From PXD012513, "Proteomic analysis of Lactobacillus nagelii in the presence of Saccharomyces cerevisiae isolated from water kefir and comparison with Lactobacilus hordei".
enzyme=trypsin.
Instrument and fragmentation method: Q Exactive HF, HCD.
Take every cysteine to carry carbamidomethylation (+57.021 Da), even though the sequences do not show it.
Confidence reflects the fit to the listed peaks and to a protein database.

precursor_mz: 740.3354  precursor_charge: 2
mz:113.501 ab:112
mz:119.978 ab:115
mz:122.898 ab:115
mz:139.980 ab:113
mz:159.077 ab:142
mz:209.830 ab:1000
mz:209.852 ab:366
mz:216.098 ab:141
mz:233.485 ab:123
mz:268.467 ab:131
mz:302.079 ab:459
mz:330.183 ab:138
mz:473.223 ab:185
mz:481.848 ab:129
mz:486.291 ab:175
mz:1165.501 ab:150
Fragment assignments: 159.077 [b2], 216.098 [b3], 486.291 [y4], 1165.501 [y10]
Peptide: SAGVDM[+15.9949]SSNEPLEK (high)
Elemental formula: C59H98N16O26S
Error: +0.2 ppm
Matched intensity: 17%
Bonds covered: 4 of 13
Taxon: Liquorilactobacillus hordei